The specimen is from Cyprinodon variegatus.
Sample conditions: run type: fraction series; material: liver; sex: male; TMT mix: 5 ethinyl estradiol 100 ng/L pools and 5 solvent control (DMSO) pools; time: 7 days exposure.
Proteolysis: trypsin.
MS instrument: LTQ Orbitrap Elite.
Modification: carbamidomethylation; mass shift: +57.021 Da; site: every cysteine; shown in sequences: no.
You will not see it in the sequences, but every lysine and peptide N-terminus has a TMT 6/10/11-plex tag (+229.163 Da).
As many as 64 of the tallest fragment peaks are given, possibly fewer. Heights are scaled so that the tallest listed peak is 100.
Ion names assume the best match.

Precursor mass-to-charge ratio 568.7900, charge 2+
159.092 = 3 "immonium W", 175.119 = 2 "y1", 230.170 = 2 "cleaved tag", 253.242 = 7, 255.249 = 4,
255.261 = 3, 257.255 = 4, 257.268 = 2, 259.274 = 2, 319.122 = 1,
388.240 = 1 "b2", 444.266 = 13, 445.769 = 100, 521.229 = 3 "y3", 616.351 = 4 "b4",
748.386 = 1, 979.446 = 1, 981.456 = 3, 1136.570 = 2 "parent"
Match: GTIDCWR (25%) / GTLDCWR (10%) / none of these (65%)
Mass alone cannot separate the I and L versions.